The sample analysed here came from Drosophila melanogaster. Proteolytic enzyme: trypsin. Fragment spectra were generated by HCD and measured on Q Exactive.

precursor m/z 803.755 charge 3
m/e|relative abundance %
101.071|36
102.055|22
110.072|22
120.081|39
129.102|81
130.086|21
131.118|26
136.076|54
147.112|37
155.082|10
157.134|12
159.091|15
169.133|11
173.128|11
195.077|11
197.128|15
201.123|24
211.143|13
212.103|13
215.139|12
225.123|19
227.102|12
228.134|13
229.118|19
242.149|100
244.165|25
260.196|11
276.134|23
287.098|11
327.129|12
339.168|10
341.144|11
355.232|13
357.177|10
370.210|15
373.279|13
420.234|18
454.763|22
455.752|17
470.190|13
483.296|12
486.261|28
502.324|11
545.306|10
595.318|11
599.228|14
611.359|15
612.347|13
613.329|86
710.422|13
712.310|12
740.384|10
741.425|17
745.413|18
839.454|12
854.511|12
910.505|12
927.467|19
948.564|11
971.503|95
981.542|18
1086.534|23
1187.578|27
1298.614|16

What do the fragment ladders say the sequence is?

The precursor m/z of 803.755 at charge 3+ translates to a neutral mass of 2408.243 Da.

y ladder as read from the C-terminus, with water plus a proton (19.018) as the base:
y1 147.112: +128.094 = K
y2 260.196: +113.084 = L/I
y3 373.279: +113.083 = L/I
y4 502.324: +129.045 = E
y6 745.413: +243.089 = maybe D + Q, or E + N, or G + W; order not shown
y8 971.503: +226.090 = maybe E + P; order not shown
y9 1086.534: +115.031 = D
y10 1187.578: +101.044 = T
From the last y ion to the intact peptide (MH+): 1221.67 = an open gap

The b ladder begins at 1.007 (a proton) and is read from the N-terminus:
b2 242.149: +241.142 = maybe L/I + Q; order not shown
b3 355.232: +113.083 = L/I
b4 483.296: +128.064 = Q
b5 611.359: +128.063 = Q
b6 710.422: +99.063 = V
b7 839.454: +129.032 = E
b8 910.505: +71.051 = A
b9 981.542: +71.037 = A

b 981.542 plus y 1187.578 differs from the neutral mass plus two protons by 241.14 = maybe L/I + Q; order not shown

Putting the steps together: <gap 241.142>LQQVEAA<gap 241.14>TD<gap 226.090><gap 243.089>ELLK. This is not a full sequence. L stands for leucine or isoleucine, which have the same mass.

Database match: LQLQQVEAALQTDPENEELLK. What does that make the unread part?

241.142 Da is LQ, whose residues add up to 241.143.
241.14 Da is LQ, whose residues add up to 241.143.
226.090 Da is PE, whose residues add up to 226.095.
243.089 Da is NE, whose residues add up to 243.086.
Whole peptide: calculated 2408.243 Da, measured 2408.243.

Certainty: confident
Peak annotations: 101.071 immonium Q, 102.055 immonium E, 129.102 y1-H2O, 130.086 y1-NH3, 147.112 y1, 225.123 b2-NH3, 242.149 b2, 260.196 y2, 339.168 internal QVE-H2O, 341.144 internal PEN, 355.232 b3, 357.177 internal QVE, 370.210 internal QLQ, 373.279 y3, 470.190 internal PENE, 483.296 b4, 486.261 y8²⁺, 502.324 y4, 599.228 internal PENEE, 611.359 b5, 710.422 b6, 712.310 internal PENEEL, 745.413 y6, 839.454 b7, 910.505 b8, 971.503 y8, 981.542 b9, 1086.534 y9, 1187.578 y10, 1298.614 y11-NH3